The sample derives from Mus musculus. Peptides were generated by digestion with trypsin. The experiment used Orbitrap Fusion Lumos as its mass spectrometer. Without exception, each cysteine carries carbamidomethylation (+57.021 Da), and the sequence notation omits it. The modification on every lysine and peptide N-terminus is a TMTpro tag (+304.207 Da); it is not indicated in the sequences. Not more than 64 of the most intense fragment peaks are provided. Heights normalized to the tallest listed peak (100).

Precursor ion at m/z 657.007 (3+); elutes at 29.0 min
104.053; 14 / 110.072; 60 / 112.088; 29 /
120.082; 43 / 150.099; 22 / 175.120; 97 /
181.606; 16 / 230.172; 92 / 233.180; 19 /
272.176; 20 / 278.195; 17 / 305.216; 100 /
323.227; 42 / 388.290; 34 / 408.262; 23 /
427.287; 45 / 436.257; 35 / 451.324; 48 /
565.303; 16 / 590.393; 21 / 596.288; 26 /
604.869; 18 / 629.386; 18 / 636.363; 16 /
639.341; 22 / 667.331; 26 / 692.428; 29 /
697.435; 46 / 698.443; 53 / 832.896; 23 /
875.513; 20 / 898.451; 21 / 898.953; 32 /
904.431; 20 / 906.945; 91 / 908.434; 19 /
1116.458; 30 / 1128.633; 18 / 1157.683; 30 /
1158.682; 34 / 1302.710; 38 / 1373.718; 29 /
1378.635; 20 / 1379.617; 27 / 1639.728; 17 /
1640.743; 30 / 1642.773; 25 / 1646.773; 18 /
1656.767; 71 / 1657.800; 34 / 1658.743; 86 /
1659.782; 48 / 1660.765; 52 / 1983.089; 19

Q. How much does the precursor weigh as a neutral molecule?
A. 1967.999 Da, i.e. (m/z − 1.00728) × 3.

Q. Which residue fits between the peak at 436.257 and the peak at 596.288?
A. The observed gap, 160.031, agrees with the residue mass of cysteine (C) with carbamidomethylation, 160.031.

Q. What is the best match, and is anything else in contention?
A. MCASSCDFVKR - 99%

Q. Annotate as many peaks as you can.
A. y1 at 175.12, y4^2 at 427.29, y6 at 1128.63, y8 at 1302.71, y9 at 1373.72, b1 at 436.26, b2 at 596.29, b3 at 667.33, b7 at 1116.46, y2-NH3 at 590.39, a1 at 408.26, a3 at 639.34, immonium M at 104.05, immonium R-NH3 at 112.09, immonium F at 120.08, cleaved tag at 305.22

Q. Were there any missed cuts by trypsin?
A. missed=1; after K10.

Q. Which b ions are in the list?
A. b1, b2, b3 and b7.

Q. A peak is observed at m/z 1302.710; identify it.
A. The peak at m/z 1302.710 comes from y8, that is, the last 8 residues (SSCDFVKR), charge 1+.

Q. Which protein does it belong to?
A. Lymphocyte antigen 6H (Ly6h, Q9WUC3), residues 71 to 81.